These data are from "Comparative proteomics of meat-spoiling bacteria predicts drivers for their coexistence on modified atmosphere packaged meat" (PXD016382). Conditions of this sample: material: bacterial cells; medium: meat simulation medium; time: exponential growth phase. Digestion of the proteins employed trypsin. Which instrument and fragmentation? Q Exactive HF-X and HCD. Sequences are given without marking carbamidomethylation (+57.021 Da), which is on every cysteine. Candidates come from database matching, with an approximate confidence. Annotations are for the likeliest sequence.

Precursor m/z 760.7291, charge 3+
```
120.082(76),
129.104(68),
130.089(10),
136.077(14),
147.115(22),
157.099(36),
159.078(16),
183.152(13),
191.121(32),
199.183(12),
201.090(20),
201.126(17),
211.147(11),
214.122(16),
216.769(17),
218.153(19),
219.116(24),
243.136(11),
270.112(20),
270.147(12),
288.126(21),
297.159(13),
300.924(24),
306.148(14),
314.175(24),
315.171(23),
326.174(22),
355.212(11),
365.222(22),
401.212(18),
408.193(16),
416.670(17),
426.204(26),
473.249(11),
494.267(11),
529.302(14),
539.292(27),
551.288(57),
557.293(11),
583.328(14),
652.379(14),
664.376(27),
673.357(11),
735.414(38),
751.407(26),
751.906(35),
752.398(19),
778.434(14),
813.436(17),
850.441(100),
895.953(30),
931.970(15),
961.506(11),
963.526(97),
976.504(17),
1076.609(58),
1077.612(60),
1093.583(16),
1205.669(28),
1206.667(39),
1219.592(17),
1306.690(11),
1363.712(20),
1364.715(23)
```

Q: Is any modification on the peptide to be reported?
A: No, nothing to report.

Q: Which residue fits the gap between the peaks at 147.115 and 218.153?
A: Here the gap is 71.038, a match for alanine (A) with its residue mass of 71.037.

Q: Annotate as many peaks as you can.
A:
147.115,y1 +K
218.153,y2 +A
355.212,y3 +H
583.328,y5 +DL
813.436,y7 +MV
976.504,y8 +Y
1219.592,y10 +DQ
895.953,y15++
219.116,b2 +FA
306.148,b3 +S
129.104,y1-H2O
130.089,y1-NH3
201.126,y2-NH3
191.121,a2
326.174,internal-PLD
120.082,imm(F)
136.077,imm(Y)

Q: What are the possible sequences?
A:
  FASLAPLDFVDQYMVDLHAK (0.99)

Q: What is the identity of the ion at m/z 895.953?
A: The ion observed at m/z 895.953 is y15++. It represents the last 15 residues (PLDFVDQYMVDLHAK), charge 2+.

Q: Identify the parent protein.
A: Riboflavin biosynthesis protein (ribF, A0AAW9JS48, Carnobacterium maltaromaticum), residues 103 to 122.